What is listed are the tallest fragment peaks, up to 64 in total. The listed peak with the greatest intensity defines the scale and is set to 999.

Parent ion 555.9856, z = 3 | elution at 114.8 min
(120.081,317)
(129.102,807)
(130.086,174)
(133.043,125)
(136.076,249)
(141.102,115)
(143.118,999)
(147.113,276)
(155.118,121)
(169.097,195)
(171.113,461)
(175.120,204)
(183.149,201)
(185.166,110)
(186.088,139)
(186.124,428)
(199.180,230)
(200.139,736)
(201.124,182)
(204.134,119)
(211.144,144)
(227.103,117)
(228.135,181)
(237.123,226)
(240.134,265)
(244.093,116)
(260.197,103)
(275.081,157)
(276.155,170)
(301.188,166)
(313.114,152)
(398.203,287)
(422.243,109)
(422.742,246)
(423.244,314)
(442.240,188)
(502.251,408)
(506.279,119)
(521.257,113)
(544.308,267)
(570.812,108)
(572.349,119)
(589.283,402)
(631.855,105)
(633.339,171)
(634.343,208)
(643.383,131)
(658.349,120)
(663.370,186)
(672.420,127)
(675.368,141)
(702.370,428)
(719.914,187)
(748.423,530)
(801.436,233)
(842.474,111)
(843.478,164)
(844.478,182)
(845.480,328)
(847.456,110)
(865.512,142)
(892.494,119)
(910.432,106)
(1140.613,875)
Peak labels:
129.102,y1-H2O
130.086,y1-NH3
143.118,a2
147.113,y1
171.113,b2
276.155,y2
502.251,y4
570.812,y10(2+)
589.283,y5
663.370,y11(2+)
702.370,y6
748.423,y13(2+)
801.436,y7
865.512,b8
1140.613,y10
Matches: {"AVVAK(cam)PEIVLSPEEK": "probable, 85%"}
Modified residues: carbamidomethylation on K5 | Molecular formula: C75H128N18O24 | Calculated mass: 1664.9349 Da | Cleavages seen: 9 of 14

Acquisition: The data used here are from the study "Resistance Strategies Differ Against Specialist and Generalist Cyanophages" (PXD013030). Recorded for this sample: organism: Synechococcus; treatment: cyanophage infection. Enzymatic digestion was performed using trypsin. Data were collected with HCD fragmentation on Q Exactive.